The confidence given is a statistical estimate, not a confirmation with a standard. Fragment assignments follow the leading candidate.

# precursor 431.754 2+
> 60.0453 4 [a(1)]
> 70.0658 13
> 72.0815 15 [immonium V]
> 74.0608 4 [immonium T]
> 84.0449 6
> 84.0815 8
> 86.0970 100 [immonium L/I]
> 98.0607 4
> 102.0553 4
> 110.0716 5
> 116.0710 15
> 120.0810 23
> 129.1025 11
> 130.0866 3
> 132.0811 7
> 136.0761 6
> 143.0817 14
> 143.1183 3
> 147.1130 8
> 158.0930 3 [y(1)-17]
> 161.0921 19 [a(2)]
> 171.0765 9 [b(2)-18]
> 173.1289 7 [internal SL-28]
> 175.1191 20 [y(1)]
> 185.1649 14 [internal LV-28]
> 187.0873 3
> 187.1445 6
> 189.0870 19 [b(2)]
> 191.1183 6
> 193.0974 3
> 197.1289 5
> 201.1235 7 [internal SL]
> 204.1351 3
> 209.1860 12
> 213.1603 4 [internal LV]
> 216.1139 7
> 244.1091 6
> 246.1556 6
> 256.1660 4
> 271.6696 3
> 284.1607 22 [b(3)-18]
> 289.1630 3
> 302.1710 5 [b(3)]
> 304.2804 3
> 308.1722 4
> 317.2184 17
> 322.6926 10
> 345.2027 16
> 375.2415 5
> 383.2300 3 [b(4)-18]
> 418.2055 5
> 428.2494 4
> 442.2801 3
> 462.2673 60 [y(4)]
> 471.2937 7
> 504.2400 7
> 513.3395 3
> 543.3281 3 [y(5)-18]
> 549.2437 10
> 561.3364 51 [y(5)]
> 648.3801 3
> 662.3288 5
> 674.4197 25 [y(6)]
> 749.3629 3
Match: STLVSSLR (very high)
PTMs: none; Formula: C36H67N11O13; Monoisotopic mass: 861.4920 Da; Matched intensity: 56%; Bond coverage: 4 of 7; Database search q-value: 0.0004; From protein: Glutaredoxin domain-containing protein (TGGT1_238070, A0A125YM82); Protein positions: 111-118; Order not shown by the fragments: S1-T2, S5-L7

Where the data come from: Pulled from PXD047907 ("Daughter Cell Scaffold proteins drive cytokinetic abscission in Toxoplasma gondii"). The origin of the sample is Toxoplasma gondii GT1. Sample conditions: material: tachyzoites. Digestion of the proteins employed trypsin. Spectra from Q Exactive.